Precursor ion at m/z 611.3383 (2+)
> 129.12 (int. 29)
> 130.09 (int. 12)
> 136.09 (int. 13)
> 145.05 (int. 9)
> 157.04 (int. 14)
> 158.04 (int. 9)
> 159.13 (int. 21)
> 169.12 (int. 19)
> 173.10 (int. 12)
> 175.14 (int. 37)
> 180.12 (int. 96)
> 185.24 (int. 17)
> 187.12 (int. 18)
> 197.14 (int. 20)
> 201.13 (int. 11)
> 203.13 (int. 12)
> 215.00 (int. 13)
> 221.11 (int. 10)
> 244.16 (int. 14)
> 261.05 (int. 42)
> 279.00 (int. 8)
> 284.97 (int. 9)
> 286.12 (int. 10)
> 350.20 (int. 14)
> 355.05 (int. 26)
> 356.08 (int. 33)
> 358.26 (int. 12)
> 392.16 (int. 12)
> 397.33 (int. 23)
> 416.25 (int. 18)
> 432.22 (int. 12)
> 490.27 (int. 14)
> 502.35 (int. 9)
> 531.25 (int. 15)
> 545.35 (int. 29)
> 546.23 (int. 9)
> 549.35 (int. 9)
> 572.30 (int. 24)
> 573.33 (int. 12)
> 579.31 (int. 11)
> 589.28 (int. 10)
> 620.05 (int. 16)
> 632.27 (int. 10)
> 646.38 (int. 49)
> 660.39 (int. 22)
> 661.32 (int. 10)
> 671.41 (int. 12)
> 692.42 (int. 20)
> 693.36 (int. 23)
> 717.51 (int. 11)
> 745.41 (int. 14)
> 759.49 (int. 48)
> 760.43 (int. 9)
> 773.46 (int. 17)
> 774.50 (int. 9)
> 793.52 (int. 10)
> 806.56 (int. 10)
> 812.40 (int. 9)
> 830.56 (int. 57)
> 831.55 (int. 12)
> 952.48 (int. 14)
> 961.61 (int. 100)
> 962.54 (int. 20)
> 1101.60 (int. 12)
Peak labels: y1-H2O at 157.04; y1 at 175.14; b2 at 261.05; y3-NH3 at 358.26; b3 at 392.16; y5 at 545.35; y5 isotope at 546.23; y6 at 646.38; y7 at 759.49; y7 isotope at 760.43; y8 at 830.56; y8 isotope at 831.55; y9 at 961.61; y9 isotope at 962.54
Proposed peptides:
  LM[Oxidation]MALTGLSIR - 99%
Calculated monoisotopic mass: 1220.6621 Da
Precursor mass error: -0.0 ppm
Intensity explained: 36%
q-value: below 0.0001
Precursor neutral mass: 1220.662 Da

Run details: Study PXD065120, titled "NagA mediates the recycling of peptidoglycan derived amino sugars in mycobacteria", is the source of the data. Derived from Mycolicibacterium smegmatis. Sample details: material: whole cells; medium: Middlebrook 7H9; time: mid-exponential phase (OD600 0.8); genotype: wild type. The protease used was trypsin. The instrument was Orbitrap Fusion. MS2 resolution: low (0.5 m/z tolerance).